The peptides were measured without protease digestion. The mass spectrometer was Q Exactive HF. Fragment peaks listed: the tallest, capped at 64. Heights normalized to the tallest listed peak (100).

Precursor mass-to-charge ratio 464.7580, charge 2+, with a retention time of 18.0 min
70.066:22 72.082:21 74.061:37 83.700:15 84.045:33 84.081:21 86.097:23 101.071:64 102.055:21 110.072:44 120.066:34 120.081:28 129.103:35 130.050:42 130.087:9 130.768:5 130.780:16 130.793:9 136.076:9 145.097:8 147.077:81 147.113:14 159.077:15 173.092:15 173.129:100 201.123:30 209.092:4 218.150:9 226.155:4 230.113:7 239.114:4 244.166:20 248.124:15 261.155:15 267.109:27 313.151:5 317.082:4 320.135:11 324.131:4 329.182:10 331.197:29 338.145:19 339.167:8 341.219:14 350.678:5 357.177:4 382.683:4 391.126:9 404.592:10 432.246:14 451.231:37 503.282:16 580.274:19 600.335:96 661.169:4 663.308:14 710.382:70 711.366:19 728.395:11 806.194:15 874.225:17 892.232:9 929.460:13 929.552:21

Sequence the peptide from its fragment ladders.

Precursor neutral mass is 927.501 Da (m/z 464.7580, charge state 2+).

The y ladder begins at 19.018 (water plus a proton) and is read from the C-terminus:
y1 147.113: +128.095 = K
y2 244.166: +97.053 = P
y3 331.197: +87.031 = S
y4 432.246: +101.049 = T
y5 503.282: +71.036 = A
y6 600.335: +97.053 = P
y7 728.395: +128.060 = Q
MH+ - last y ion: 200.11 = maybe L/I + S, or T + V; order not shown

We read the b series from the N-terminus, starting from a proton (1.007):
b2 201.123: +200.116 = maybe L/I + S, or T + V; order not shown
b3 329.182: +128.059 = Q

The steps fix [200.116 Da]QPATSPK, where a mass stands for residues that they leave open.

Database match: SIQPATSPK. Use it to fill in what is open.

Gap 200.116 -> SI (200.116)
The whole peptide comes to 927.503 Da, against 927.501 measured.

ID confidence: very high
What each peak is: 70.066 -> imm. P | 74.061 -> imm. T | 84.045 -> imm. Q-NH3 | 84.081 -> imm. K-NH3 | 86.097 -> imm. L/I | 101.071 -> imm. Q | 129.103 -> y1-H2O | 130.087 -> y1-NH3 | 147.113 -> y1 | 173.129 -> a2 | 201.123 -> b2 | 226.155 -> y2-H2O | 244.166 -> y2 | 329.182 -> b3 | 331.197 -> y3 | 357.177 -> internal-PATS | 432.246 -> y4 | 503.282 -> y5 | 600.335 -> y6 | 710.382 -> y7-H2O | 711.366 -> y7-NH3 | 728.395 -> y7